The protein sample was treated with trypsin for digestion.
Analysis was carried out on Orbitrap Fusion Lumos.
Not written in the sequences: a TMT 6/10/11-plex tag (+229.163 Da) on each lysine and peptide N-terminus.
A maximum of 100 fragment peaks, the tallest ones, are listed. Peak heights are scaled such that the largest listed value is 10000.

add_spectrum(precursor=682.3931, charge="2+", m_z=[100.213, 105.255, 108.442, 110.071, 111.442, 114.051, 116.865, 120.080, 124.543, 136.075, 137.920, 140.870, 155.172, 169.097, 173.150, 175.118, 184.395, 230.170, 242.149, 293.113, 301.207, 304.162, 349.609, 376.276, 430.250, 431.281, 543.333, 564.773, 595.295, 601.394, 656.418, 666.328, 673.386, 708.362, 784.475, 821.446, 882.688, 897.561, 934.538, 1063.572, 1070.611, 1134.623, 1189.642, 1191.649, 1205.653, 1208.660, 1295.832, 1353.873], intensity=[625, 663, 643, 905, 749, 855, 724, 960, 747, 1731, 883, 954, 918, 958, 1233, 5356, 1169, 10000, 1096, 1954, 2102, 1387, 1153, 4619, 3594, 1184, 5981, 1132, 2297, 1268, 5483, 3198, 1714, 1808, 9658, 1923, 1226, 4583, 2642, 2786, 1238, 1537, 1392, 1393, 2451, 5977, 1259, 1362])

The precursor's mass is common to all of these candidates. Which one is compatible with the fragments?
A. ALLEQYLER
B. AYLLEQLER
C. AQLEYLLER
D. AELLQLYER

D
b and y ions that find a matching peak: 7 for A, 4 for B, 4 for C and 12 for D.

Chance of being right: 99%
Identified fragments: Imm-Y at 136.075, y1+ at 175.118, tag ion at 230.170, int. LQ at 242.149, int. YE at 293.113, b1+ at 301.207, y2+ at 304.162, b2+ at 430.250, b3+ at 543.333, b4+ at 656.418, parent-H2O++ at 673.386, y5+ at 708.362, b5+ at 784.475, y6+ at 821.446, b6+ at 897.561, y7+ at 934.538, y8+ at 1063.572